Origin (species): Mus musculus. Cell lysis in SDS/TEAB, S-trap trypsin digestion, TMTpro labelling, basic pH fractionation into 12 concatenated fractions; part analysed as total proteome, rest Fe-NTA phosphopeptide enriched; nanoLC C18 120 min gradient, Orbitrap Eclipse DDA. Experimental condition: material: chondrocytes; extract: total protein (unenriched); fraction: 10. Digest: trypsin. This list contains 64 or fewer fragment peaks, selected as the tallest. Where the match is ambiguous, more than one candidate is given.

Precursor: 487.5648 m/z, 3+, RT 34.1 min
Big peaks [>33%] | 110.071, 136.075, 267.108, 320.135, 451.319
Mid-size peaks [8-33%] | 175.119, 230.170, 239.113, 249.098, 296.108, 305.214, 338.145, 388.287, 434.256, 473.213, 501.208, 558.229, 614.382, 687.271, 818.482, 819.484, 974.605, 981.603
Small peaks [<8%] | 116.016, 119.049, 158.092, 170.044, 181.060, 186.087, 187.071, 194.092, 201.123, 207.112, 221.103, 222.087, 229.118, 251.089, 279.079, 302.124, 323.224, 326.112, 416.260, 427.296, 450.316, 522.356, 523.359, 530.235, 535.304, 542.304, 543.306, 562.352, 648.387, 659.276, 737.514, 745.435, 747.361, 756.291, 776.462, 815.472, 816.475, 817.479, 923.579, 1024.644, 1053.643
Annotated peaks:
451.32  y1+ +K(tmtpro)
614.38  y2+ +Y
267.11  b2+ +HE
338.15  b3+ +A
501.21  b4+ +Y
558.23  b5+ +G
687.27  b6+ +E
249.10  b2-H2O+
320.14  b3-H2O+
239.11  a2+
473.21  a4+
530.24  a5+
659.28  a6+
187.07  internal GE
110.07  Imm-H
136.08  Imm-Y
305.21  intact tag
Candidate sequences:
* HEAYGEC(cam)YK(tmtpro), probability 99%
Modifications: carbamidomethylation on C7 and a TMTpro tag on K9; Calculated monoisotopic mass: 1459.6727 Da; Intensity explained: 62%; Bonds covered: 7 of 8; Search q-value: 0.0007; Taxon: Mus musculus; Precursor neutral mass: 1459.673 Da